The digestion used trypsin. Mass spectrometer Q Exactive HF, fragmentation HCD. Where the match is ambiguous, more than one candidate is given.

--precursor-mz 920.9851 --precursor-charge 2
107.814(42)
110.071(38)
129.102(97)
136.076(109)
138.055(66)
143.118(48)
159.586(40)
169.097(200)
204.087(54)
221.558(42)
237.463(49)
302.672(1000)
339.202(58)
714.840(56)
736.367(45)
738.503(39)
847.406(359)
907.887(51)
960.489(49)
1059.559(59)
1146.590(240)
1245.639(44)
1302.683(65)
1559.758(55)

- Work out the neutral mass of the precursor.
  1839.956 Da, found by subtracting 1.00728 from the m/z and multiplying the difference by 2.

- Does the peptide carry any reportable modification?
  No, nothing to report.

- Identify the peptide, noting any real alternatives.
  - APIGAEGVSVIPFGNGAER (near certain)

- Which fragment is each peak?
  169.097 b2; 339.202 b4; 847.406 y8; 960.489 y9; 1059.559 y10; 1146.590 y11; 1302.683 y13

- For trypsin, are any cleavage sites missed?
  Missed sites: 0.

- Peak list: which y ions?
  y8, y9, y10, y11 and y13.

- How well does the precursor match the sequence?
  Theory gives m/z 920.9812; the error is then +4.2 ppm.